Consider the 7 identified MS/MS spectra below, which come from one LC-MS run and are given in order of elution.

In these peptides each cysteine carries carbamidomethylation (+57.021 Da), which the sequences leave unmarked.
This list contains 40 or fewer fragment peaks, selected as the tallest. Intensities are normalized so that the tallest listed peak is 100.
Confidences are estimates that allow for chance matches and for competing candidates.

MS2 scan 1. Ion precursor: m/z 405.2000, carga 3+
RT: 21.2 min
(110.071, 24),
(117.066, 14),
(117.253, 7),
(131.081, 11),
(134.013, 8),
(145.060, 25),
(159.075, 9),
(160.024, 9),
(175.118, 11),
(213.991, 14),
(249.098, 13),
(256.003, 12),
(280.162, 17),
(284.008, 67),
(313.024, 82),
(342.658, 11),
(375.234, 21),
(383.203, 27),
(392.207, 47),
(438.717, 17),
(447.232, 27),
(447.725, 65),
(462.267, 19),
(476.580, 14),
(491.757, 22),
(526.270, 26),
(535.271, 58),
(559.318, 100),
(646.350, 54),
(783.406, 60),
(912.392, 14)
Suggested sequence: GSSAQHSPSSLR
Probability: 99%
From protein: Endonuclease/exonuclease/phosphatase family domain-containing protein 1 (EEPD1, Q7L9B9)
What each peak is:
m/z 110.071: imm H
m/z 117.066: a2
m/z 131.081: int(SA-28)
m/z 145.060: b2
m/z 159.075: int(SA)
m/z 175.118: y1
m/z 280.162: y5(2+)
m/z 375.234: y3
m/z 383.203: y7-18(2+)
m/z 392.207: y7(2+)
m/z 447.232: y8-18(2+)
m/z 447.725: y8-17(2+)
m/z 462.267: y4
m/z 491.757: y9(2+)
m/z 526.270: y10-18(2+)
m/z 535.271: y10(2+)
m/z 559.318: y5
m/z 646.350: y6
m/z 783.406: y7

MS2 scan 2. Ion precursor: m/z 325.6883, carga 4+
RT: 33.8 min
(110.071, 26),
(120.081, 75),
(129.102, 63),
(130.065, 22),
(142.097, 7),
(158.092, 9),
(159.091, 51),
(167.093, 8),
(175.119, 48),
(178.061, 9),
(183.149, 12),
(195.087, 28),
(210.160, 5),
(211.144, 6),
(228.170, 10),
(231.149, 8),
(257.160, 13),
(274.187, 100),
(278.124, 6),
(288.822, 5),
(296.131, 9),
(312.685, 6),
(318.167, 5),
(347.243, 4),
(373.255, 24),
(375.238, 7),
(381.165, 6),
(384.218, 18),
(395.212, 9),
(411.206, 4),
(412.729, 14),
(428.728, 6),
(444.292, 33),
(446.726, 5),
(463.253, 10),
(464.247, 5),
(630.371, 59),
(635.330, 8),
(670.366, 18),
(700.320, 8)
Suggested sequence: KVFTGHWAVVR
Probability: 99%
From protein: Endonuclease/exonuclease/phosphatase family domain-containing protein 1 (EEPD1, Q7L9B9)
What each peak is:
m/z 110.071: imm H
m/z 120.081: imm F
m/z 158.092: y1-17
m/z 159.091: imm W
m/z 167.093: int(GH-28)
m/z 175.119: y1
m/z 195.087: int(GH)
m/z 210.160: b2-18
m/z 211.144: b2-17
m/z 228.170: b2
m/z 257.160: y2-17
m/z 274.187: y2
m/z 347.243: a3
m/z 373.255: y3
m/z 375.238: b3
m/z 381.165: int(GHW)
m/z 384.218: y6(2+)
m/z 412.729: y7(2+)
m/z 428.728: b7(2+)
m/z 444.292: y4
m/z 463.253: y8(2+)
m/z 464.247: b8(2+)
m/z 630.371: y5
m/z 670.366: b6

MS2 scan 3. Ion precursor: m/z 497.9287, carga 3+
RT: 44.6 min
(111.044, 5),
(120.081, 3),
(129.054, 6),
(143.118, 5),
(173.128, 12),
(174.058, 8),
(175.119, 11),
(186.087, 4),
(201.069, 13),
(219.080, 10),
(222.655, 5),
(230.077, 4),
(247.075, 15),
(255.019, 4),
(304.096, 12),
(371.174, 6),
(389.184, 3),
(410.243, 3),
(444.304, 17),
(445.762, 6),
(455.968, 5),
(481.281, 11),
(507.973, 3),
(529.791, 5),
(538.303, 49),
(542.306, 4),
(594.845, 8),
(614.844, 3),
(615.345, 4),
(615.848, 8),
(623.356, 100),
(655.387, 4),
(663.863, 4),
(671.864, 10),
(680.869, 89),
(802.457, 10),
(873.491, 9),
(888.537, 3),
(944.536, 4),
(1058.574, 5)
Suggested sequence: MDGINAAFLDRIR
Probability: 99%
From protein: Endonuclease/exonuclease/phosphatase family domain-containing protein 1 (EEPD1, Q7L9B9)
What each peak is:
m/z 120.081: imm F
m/z 175.119: y1
m/z 186.087: int(NA)
m/z 219.080: a2
m/z 222.655: y3(2+)
m/z 247.075: b2
m/z 304.096: b3
m/z 410.243: y6(2+)
m/z 444.304: y3
m/z 445.762: y7(2+)
m/z 481.281: y8(2+)
m/z 529.791: y9-17(2+)
m/z 538.303: y9(2+)
m/z 542.306: y4-17
m/z 594.845: y10(2+)
m/z 614.844: y11-17(2+)
m/z 615.345: y11-17(2+) iso1
m/z 623.356: y11(2+)
m/z 655.387: y5-17
m/z 671.864: y12-18(2+)
m/z 680.869: y12(2+)
m/z 802.457: y6-17
m/z 873.491: y7-17
m/z 944.536: y8-17
m/z 1058.574: y9-17

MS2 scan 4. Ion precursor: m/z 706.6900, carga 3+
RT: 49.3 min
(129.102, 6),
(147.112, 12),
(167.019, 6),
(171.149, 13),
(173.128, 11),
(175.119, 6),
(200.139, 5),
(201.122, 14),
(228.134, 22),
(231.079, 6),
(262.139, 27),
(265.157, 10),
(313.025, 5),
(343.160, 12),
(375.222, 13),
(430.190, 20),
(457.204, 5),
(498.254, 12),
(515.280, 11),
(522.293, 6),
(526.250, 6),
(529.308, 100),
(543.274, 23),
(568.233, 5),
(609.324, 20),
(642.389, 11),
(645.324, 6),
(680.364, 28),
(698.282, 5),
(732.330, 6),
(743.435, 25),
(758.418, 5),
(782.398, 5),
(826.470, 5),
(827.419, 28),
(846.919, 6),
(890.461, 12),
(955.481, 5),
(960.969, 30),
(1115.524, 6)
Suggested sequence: LNINTATEEELM[Oxidation]TLPGVTR
Probability: 90%
From protein: Endonuclease/exonuclease/phosphatase family domain-containing protein 1 (EEPD1, Q7L9B9)
What each peak is:
m/z 175.119: y1
m/z 200.139: a2
m/z 228.134: b2
m/z 265.157: y5(2+)
m/z 529.308: y5
m/z 609.324: b6-18
m/z 642.389: y6
m/z 743.435: y7
m/z 826.470: y8-64
m/z 890.461: y8
m/z 1115.524: b10

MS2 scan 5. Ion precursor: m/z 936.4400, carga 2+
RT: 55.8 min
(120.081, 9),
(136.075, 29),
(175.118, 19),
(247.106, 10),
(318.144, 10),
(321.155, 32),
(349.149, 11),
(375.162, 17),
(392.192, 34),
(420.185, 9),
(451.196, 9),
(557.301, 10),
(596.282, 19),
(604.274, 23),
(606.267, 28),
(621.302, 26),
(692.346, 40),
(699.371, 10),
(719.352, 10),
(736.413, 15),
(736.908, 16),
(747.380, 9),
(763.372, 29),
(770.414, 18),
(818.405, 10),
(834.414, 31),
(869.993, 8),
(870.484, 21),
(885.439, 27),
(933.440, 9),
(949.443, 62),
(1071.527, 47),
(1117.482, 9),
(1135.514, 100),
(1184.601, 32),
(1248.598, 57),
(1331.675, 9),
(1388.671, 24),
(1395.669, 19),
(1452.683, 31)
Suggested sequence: GAGYAGFLWDAAAGM[Oxidation]ELR
Probability: 99%
From protein: Endonuclease/exonuclease/phosphatase family domain-containing protein 1 (EEPD1, Q7L9B9)
What each peak is:
m/z 120.081: imm F
m/z 136.075: imm Y
m/z 175.118: y1
m/z 321.155: a4
m/z 349.149: b4
m/z 392.192: a5
m/z 420.185: b5
m/z 557.301: y5-64
m/z 604.274: y5-17
m/z 606.267: b7-18
m/z 621.302: y5
m/z 692.346: y6
m/z 699.371: y7-64
m/z 719.352: b8-18
m/z 763.372: y7
m/z 770.414: y8-64
m/z 834.414: y8
m/z 885.439: y9-64
m/z 949.443: y9
m/z 1135.514: y10
m/z 1184.601: y11-64
m/z 1248.598: y11
m/z 1331.675: y12-64
m/z 1395.669: y12
m/z 1452.683: y13

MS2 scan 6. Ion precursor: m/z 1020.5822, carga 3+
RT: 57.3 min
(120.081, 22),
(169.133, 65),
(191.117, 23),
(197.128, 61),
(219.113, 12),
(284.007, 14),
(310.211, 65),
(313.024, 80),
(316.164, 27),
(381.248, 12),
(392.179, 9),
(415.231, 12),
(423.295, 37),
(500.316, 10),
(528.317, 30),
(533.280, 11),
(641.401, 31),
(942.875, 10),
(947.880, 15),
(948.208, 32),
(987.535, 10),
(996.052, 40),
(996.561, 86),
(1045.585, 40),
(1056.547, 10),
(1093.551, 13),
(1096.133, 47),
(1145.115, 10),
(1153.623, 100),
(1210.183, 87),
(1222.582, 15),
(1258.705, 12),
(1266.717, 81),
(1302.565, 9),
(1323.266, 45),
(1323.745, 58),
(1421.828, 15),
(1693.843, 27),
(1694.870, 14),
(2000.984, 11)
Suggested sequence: AFPVLLLDTVPWYLRLYVHTLTITSK
Probability: 90%
From protein: GPI-anchor transamidase component PIGT (PIGT, Q969N2)
What each peak is:
m/z 120.081: imm F
m/z 169.133: int(PV-28)
m/z 191.117: a2
m/z 197.128: int(PV)
m/z 219.113: b2
m/z 310.211: int(PVL)
m/z 316.164: b3
m/z 415.231: b4
m/z 423.295: int(PVLL)
m/z 528.317: b5
m/z 641.401: b6
m/z 947.880: y24(3+)
m/z 948.208: y24(3+) iso1
m/z 987.535: y16-17(2+)
m/z 996.052: y16(2+)
m/z 996.561: y16(2+) iso1
m/z 1045.585: y17(2+)
m/z 1096.133: y18(2+)
m/z 1145.115: y19-17(2+)
m/z 1153.623: y19(2+)
m/z 1210.183: y20(2+)
m/z 1258.705: y11-17
m/z 1266.717: y21(2+)
m/z 1323.266: y22(2+)

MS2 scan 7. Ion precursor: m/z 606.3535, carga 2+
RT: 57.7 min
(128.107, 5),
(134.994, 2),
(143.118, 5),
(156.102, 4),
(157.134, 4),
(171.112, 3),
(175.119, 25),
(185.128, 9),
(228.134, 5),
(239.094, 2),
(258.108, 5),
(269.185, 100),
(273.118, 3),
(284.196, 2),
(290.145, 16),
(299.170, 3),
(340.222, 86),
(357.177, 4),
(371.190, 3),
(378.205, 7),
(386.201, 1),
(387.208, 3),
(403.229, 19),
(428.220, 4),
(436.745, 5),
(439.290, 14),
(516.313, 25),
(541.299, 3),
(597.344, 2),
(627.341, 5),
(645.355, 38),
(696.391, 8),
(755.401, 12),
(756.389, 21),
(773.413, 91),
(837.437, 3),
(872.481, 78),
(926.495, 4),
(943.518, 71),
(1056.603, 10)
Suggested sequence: [Acetyl]-LLAVQELLDR
Probability: 99%
From protein: Endonuclease/exonuclease/phosphatase family domain-containing protein 1 (EEPD1, Q7L9B9)
What each peak is:
m/z 128.107: a1
m/z 143.118: int(AV-28)
m/z 156.102: b1
m/z 157.134: int(LA-28)
m/z 171.112: int(AV)
m/z 175.119: y1
m/z 185.128: int(LA)
m/z 228.134: int(VQ)
m/z 258.108: int(QE)
m/z 269.185: b2
m/z 273.118: y2-17
m/z 284.196: int(LAV)
m/z 290.145: y2
m/z 299.170: int(AVQ)
m/z 340.222: b3
m/z 357.177: int(VQE)
m/z 371.190: int(QEL)
m/z 378.205: y6-18(2+)
m/z 386.201: y3-17
m/z 387.208: y6(2+)
m/z 403.229: y3
m/z 436.745: y7(2+)
m/z 439.290: b4
m/z 516.313: y4
m/z 597.344: parent-18(2+)
m/z 627.341: y5-18
m/z 645.355: y5
m/z 696.391: b6
m/z 755.401: y6-18
m/z 756.389: y6-17
m/z 773.413: y6
m/z 872.481: y7
m/z 926.495: y8-17
m/z 943.518: y8
m/z 1056.603: y9

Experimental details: The sample derives from Homo sapiens. Digestion protease: trypsin. The fragmentation method was HCD.